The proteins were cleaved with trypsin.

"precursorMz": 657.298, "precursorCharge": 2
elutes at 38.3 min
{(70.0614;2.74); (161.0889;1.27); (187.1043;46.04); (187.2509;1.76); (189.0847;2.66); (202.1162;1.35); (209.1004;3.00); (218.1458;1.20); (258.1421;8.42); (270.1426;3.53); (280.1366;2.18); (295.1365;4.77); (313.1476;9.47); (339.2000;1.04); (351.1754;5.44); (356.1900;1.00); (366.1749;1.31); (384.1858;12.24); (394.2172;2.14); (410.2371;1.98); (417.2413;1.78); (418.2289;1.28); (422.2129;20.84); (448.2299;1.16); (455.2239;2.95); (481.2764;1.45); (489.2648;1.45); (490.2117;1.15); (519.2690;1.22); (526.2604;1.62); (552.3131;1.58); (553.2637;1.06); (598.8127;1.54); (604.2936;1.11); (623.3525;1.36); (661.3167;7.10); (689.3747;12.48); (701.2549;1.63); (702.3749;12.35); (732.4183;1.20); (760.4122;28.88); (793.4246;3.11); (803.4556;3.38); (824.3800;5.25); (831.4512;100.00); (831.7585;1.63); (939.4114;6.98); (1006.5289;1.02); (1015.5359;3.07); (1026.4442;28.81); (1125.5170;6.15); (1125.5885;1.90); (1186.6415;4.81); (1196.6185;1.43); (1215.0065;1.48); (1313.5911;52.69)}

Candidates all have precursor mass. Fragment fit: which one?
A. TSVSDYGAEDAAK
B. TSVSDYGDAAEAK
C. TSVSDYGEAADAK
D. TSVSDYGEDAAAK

Final answer: B, TSVSDYGDAAEAK. Matched b and y ions by option: 9 for A, 11 for B, 9 for C and 9 for D.

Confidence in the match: very high
Peaks accounted for: {"a2": 161.0889, "b2": 189.0847, "y2": 218.1458, "b3-18": 270.1426, "y4": 418.2289, "y5": 489.2648, "b5": 490.2117, "y6": 604.2936, "y7": 661.3167, "y8": 824.3800, "y9": 939.4114, "y10": 1026.4442, "y11": 1125.5170, "p": 1313.5911}